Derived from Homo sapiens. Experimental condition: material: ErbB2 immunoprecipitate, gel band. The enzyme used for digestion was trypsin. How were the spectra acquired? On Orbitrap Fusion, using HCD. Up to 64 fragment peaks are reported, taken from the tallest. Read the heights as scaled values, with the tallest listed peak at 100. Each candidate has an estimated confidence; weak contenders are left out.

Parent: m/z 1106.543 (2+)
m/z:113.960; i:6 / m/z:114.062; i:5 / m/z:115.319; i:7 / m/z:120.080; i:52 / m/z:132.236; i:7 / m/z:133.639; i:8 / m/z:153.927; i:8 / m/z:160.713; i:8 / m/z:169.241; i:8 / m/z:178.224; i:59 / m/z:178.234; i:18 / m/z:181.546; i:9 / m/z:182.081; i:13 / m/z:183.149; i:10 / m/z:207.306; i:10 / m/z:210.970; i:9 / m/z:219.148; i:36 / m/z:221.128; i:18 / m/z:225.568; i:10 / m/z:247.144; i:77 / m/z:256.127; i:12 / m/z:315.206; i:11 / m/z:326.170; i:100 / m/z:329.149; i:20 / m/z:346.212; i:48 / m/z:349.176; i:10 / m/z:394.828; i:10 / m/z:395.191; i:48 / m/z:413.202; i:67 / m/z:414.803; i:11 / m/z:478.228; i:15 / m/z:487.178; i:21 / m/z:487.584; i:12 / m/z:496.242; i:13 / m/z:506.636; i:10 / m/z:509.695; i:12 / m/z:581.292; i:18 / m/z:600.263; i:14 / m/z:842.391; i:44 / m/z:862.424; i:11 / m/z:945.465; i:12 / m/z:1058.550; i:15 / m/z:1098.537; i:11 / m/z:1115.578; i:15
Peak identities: y1 +Y at 182.081 | y2 +F at 329.149 | y7 at 842.391 | b2 +FV at 247.144 | b3 +V at 346.212 | b8 at 945.465 | b9 +L at 1058.550 | b10 +G at 1115.578 | b10-NH3 at 1098.537 | a2 at 219.148 | internal PAS at 256.127 | internal PLD at 326.170 | internal SPLD at 413.202 | internal QNED at 487.178 | internal PASPLD at 581.292 | immonium F at 120.080
Possible identities:
#1 FVVIQNEDLGPASPLDSTFY (prob. 0.90)
Modifications: none | Calculated monoisotopic mass: 2211.0736 Da | Bonds covered: 8 of 19 | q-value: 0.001 | Organism: Homo sapiens | Precursor neutral mass: 2211.071 Da